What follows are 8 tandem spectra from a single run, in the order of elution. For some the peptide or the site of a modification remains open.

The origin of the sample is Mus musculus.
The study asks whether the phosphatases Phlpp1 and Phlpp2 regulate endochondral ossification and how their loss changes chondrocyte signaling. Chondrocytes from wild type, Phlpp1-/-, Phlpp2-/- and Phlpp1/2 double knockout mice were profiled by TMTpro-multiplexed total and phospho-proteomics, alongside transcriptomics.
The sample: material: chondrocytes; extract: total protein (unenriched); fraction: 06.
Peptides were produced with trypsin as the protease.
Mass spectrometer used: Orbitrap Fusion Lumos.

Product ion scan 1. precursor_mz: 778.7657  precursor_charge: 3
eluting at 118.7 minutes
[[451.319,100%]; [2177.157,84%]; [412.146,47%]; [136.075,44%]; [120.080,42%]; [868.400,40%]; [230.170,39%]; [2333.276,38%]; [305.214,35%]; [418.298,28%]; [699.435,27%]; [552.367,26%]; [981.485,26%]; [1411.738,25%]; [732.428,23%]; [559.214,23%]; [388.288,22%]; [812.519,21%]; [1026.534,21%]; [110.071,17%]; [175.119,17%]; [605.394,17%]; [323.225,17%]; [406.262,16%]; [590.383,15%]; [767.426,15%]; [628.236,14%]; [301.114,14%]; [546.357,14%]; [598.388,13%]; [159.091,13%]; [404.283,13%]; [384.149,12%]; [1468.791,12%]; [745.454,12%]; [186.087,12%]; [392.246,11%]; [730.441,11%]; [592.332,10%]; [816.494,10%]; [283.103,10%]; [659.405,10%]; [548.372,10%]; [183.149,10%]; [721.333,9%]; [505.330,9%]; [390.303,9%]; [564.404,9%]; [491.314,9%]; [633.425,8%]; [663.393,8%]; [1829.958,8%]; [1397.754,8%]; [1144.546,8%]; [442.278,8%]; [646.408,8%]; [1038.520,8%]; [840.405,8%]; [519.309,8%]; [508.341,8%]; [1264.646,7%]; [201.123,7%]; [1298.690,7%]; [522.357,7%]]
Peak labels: 451.319 -> y1 +K(+304.21) | 508.341 -> y2 +G | 605.394 -> y3 +P | 592.332 -> y8^2+ | 1298.690 -> y9 +D | 1397.754 -> y10 +V | 1468.791 -> y11 +A | 1829.958 -> y14 +FDV | 406.262 -> b1 +(+304.21)-T | 505.330 -> b2 +V | 767.426 -> b4 +FD | 491.314 -> y2-NH3 | 120.080 -> Imm-F | 305.214 -> whole tag
Hits:
* (+304.21)-TVFDVAVDELSLNPGK(+304.21) with a sodium ion in place of a proton (+21.982 Da) (unlocalised) (strong, 90%)
From protein: Hexokinase-2 (Hk2, O08528)
Position in protein: 723-738

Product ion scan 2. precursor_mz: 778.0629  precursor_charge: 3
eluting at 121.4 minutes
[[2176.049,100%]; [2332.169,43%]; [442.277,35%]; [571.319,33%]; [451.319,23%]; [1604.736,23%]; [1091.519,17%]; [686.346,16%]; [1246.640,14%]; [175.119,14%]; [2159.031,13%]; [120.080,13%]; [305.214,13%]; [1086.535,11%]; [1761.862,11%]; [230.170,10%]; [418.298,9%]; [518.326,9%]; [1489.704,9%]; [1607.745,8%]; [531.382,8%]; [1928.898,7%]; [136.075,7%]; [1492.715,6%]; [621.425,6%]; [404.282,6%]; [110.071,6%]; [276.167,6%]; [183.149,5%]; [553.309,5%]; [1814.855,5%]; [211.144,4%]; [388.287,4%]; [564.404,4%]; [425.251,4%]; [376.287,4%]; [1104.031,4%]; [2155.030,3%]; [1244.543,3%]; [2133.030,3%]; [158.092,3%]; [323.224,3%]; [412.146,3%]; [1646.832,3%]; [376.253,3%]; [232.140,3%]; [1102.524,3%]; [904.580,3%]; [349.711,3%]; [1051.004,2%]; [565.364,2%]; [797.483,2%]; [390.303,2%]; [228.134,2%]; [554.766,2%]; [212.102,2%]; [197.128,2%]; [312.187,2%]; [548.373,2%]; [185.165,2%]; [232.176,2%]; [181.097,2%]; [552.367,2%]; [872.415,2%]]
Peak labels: 175.119 -> y1 +R | 232.140 -> y2 +G | 442.277 -> y4 +PL | 571.319 -> y5 +E | 686.346 -> y6 +D | 872.415 -> y8 +AD | 1086.535 -> y10 +IT | 1814.855 -> y16 | 1928.898 -> y17 +N | 404.282 -> b1 +(+304.21)-V | 518.326 -> b2 +N | 1246.640 -> b8 | 1646.832 -> b12 | 1761.862 -> b13 +D | 158.092 -> y1-NH3 | 425.251 -> y4-NH3 | 553.309 -> y5-H2O | 797.483 -> b5-H2O | 376.287 -> a1 | 2332.169 -> precursor | 120.080 -> Imm-F | 305.214 -> whole tag
Hits:
* (+304.21)-VNPTVFFDITADDEPLGR plus a sodium ion in place of a proton (+21.982 Da), site not determined (strong, 90%)
From protein: Peptidyl-prolyl cis-trans isomerase A (Ppia, P17742)
Position in protein: 2-19

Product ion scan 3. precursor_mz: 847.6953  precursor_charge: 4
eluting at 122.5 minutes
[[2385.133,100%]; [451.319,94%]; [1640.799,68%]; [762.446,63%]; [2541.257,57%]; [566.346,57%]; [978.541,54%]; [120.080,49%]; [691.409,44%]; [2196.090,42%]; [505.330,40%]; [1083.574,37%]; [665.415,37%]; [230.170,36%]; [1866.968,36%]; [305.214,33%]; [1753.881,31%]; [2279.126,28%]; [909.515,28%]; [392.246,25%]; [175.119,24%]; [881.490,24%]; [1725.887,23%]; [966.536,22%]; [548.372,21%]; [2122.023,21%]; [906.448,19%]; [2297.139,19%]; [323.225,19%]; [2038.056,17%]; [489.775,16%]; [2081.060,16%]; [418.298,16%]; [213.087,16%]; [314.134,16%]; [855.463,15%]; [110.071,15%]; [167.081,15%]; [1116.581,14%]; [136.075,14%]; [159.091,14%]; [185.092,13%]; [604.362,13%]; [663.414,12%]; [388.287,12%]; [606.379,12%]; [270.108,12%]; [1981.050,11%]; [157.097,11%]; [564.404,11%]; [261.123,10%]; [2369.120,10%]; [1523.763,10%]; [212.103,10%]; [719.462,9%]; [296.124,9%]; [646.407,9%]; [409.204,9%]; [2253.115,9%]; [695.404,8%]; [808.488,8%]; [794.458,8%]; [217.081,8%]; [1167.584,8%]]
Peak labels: no assignments
Hits: unknown

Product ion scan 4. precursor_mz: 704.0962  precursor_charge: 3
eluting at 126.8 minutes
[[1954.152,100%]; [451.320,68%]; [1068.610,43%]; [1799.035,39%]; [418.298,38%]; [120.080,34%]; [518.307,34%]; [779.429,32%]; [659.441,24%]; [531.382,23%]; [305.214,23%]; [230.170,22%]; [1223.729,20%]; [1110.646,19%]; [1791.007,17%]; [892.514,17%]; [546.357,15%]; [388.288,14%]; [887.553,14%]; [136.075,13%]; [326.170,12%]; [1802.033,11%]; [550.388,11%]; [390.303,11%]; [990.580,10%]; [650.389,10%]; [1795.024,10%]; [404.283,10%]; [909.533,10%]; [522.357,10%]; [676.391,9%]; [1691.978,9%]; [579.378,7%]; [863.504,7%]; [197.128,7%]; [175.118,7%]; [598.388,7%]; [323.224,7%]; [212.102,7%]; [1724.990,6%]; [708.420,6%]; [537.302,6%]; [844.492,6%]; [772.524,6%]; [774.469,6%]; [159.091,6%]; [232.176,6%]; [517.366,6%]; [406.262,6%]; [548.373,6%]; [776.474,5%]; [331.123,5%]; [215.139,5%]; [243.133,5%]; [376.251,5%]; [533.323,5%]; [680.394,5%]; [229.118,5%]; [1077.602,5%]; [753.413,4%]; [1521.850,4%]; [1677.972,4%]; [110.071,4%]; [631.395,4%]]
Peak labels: 451.320 -> y1 +K(+304.21) | 522.357 -> y2 +A | 579.378 -> y3 +G | 1110.646 -> y8 | 1223.729 -> y9 +L | 418.298 -> b1 +(+304.21)-I | 546.357 -> b2 +Q | 659.441 -> b3 +L | 772.524 -> b4 +L | 887.553 -> b5 +D | 390.303 -> a1 | 326.170 -> internal DLP | 305.214 -> whole tag
Hits:
* (+304.21)-IQLLDLPGIIEGAK(+304.21) and a sodium ion in place of a proton (+21.982 Da), position not fixed by the fragments (strong, 90%)
From protein: Developmentally-regulated GTP-binding protein 1 (Drg1, P32233)
Position in protein: 113-126

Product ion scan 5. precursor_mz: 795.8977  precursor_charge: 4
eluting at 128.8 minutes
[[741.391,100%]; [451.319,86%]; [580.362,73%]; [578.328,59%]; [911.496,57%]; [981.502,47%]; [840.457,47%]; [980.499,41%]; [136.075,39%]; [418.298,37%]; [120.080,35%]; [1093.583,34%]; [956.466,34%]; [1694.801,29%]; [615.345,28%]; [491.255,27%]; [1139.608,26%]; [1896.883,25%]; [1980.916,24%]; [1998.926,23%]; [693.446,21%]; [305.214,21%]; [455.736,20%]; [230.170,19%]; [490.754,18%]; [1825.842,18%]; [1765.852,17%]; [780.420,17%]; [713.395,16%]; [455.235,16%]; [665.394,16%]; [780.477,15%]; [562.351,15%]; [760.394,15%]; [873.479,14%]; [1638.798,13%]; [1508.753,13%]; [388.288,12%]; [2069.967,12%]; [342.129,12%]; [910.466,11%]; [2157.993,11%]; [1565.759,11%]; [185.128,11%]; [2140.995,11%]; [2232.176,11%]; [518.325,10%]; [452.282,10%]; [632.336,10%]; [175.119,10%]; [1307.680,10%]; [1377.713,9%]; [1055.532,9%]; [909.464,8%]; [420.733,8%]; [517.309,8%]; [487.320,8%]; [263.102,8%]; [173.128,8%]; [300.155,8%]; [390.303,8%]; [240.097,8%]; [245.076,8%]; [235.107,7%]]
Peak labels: 451.319 -> y1 +K(+304.21) | 580.362 -> y2 +E | 693.446 -> y3 +L | 780.477 -> y4 +S | 418.298 -> b1 +(+304.21)-L | 578.328 -> b2 +C(+57.02) | 741.391 -> b3 +Y | 840.457 -> b4 +V | 911.496 -> b5 +A | 1139.608 -> b7 +LD | 1565.759 -> b10 +FE(+21.98)Q | 1694.801 -> b11 +E | 1825.842 -> b12 +M | 1896.883 -> b13 +A | 562.351 -> y2-H2O | 1980.916 -> b14-NH3 | 390.303 -> a1 | 713.395 -> a3 | 185.128 -> internal AL | 235.107 -> internal DF-CO | 263.102 -> internal DF | 300.155 -> internal ALD | 120.080 -> Imm-F | 136.075 -> Imm-Y | 305.214 -> whole tag
Hits:
* (+304.21)-LC(+57.02)YVALDFEQEMATAASSSSLEK(+304.21) with a sodium ion in place of a proton (+21.982 Da); the site is not settled (strong, 90%)

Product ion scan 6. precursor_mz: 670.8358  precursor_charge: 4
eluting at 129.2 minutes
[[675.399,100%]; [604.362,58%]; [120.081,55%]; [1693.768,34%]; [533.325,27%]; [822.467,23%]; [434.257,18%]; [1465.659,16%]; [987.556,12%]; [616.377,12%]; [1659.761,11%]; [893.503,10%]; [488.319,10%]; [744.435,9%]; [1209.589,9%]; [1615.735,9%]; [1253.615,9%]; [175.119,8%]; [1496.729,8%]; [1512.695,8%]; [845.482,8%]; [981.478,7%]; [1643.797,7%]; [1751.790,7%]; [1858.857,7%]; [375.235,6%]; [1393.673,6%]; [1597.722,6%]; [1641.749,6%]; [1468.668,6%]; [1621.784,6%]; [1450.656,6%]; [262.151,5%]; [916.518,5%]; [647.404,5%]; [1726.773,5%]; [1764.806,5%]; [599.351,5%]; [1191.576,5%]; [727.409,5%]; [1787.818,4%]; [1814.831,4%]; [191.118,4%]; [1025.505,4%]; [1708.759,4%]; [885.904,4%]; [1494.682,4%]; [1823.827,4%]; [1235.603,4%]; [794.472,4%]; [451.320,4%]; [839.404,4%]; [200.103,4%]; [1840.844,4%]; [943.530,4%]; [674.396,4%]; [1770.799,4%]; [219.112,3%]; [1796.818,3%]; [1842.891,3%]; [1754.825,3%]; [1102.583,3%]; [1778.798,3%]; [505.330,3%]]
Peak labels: 175.119 -> y1 +R | 262.151 -> y2 +S | 375.235 -> y3 +L | 488.319 -> y4 +L | 616.377 -> y5 +Q | 744.435 -> y6 +Q | 845.482 -> y7 +T | 916.518 -> y8 +A | 987.556 -> y9 +A | 1102.583 -> y10 +D | 1512.695 -> y14 | 1659.761 -> y15 +F | 1787.818 -> y16 +Q | 1858.857 -> y17 +A | 434.257 -> b1 +(+304.21)-E | 533.325 -> b2 +V | 604.362 -> b3 +A | 675.399 -> b4 +A | 822.467 -> b5 +F | 893.503 -> b6 +A | 1465.659 -> b11 | 1693.768 -> b13 +LD | 1764.806 -> b14 +A | 599.351 -> y5-NH3 | 727.409 -> y6-NH3 | 1494.682 -> y14-H2O | 1641.749 -> y15-H2O | 1770.799 -> y16-NH3 | 885.904 -> y16-NH3^2+ | 1840.844 -> y17-H2O | 505.330 -> a2 | 647.404 -> a4 | 794.472 -> a5 | 191.118 -> internal AF-CO | 200.103 -> internal AQ | 219.112 -> internal AF | 120.081 -> Imm-F
Hits:
* (+304.21)-EVAAFAQFGSDLDAATQQLLSR with a calcium ion in place of two protons (+37.947 Da); the site is not settled (strong, 90%)
From protein: ATP synthase F(1) complex subunit alpha, mitochondrial (Atp5f1a, Q03265)
Position in protein: 442-463

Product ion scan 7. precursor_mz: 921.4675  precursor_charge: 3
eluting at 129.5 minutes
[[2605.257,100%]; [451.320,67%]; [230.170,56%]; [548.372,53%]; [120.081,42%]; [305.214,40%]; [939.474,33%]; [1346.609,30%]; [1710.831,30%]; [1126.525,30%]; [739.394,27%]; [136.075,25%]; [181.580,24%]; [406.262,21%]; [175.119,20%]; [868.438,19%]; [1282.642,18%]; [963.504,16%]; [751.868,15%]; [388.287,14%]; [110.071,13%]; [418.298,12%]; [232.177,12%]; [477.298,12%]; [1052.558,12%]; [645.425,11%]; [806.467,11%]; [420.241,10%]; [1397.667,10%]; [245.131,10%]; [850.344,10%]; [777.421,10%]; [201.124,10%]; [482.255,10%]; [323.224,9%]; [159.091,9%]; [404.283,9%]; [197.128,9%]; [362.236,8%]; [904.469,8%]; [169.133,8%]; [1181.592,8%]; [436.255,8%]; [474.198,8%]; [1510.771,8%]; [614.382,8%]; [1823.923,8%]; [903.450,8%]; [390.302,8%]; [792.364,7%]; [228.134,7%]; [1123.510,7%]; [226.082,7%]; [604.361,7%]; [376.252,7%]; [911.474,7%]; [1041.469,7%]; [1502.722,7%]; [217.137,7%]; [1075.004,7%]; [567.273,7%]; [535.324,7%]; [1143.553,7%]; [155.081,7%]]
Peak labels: 451.320 -> y1 +K(+304.21) | 614.382 -> y2 +Y | 1181.592 -> y7 | 1282.642 -> y8 +T | 1397.667 -> y9 +D | 1510.771 -> y10 +L | 1710.831 -> y12 +AE | 1823.923 -> y13 +I | 1143.553 -> y17^2+ | 406.262 -> b1 +(+304.21)-T | 477.298 -> b2 +A | 739.394 -> b4 +FD | 868.438 -> b5 +E | 939.474 -> b6 +A | 1052.558 -> b7 +I | 903.450 -> y13-H2O^2+ | 911.474 -> a6 | 120.081 -> Imm-F | 136.075 -> Imm-Y | 305.214 -> whole tag
Hits:
* (+304.21)-TAFDEAIAELDTLSEESYK(+304.21), carrying a sodium ion in place of a proton (+21.982 Da) at an undetermined site (strong, 90%)
From protein: 14-3-3 protein zeta/delta (Ywhaz, P63101)
Position in protein: 194-212

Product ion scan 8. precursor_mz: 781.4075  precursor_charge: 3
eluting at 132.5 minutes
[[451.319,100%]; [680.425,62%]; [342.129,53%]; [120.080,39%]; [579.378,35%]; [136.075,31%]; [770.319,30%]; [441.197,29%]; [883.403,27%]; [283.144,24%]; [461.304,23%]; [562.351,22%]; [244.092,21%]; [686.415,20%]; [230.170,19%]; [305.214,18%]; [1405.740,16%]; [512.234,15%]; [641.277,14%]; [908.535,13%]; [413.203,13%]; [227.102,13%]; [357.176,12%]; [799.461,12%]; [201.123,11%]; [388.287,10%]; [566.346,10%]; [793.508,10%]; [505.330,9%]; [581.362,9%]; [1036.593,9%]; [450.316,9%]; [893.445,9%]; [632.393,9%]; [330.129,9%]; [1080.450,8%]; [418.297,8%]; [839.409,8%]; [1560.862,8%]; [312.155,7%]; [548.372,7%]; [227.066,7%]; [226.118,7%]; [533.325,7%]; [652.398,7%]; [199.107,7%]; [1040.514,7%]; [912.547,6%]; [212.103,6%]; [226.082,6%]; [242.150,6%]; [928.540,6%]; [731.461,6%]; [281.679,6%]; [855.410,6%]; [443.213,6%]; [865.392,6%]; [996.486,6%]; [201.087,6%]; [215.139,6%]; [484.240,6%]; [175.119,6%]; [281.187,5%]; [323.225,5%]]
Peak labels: 451.319 -> y1 +K(+304.21) | 579.378 -> y2 +Q | 680.425 -> y3 +T | 793.508 -> y4 +I | 908.535 -> y5 +D | 1036.593 -> y6 +Q | 1080.450 -> b9 | 562.351 -> y2-NH3 | 281.679 -> y2-NH3^2+ | 283.144 -> a2 | 330.129 -> internal AEE | 342.129 -> internal PED | 357.176 -> internal IQD | 441.197 -> internal PEDV | 443.213 -> internal AEEL | 512.234 -> internal PEDVA | 641.277 -> internal PEDVAE | 120.080 -> Imm-F | 136.075 -> Imm-Y | 305.214 -> whole tag
Hits:
* FYPEDVAEELIQDITQK(+304.21) (strong, 90%)
Share of listed intensity explained: 54%
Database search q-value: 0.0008
From protein: Ezrin (Ezr, P26040)
Position in protein: 84-100